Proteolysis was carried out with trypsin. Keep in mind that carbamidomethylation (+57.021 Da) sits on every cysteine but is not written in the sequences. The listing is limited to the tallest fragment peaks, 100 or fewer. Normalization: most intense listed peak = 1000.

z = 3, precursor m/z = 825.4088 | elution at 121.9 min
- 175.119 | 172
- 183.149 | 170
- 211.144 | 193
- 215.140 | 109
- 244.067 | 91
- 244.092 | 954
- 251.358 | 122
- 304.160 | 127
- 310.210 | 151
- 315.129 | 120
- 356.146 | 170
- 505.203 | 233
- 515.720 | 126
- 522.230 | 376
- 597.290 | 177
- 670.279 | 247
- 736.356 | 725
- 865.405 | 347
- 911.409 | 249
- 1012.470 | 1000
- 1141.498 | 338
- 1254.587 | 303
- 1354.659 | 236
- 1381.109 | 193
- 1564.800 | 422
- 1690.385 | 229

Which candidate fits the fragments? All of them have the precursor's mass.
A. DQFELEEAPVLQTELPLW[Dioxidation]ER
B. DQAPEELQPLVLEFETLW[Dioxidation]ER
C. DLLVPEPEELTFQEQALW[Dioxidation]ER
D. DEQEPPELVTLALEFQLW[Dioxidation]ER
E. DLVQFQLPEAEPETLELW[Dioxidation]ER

Final answer: B, DQAPEELQPLVLEFETLW[Dioxidation]ER.

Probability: 0.90
Fragment annotation: 1012.470: y7+; 244.092: b2+; 736.356: y5+; 522.230: y3+; 865.405: y6+; 1141.498: y8+; 1254.587: y9+; 911.409: b8+; 505.203: y3-NH3+; 211.144: PL internal; 597.290: PEELQ internal; 175.119: y1+; 356.146: PEE internal; 183.149: PL-CO internal; 310.210: PLV internal; 304.160: y2+; 315.129: b3+; 215.140: TL internal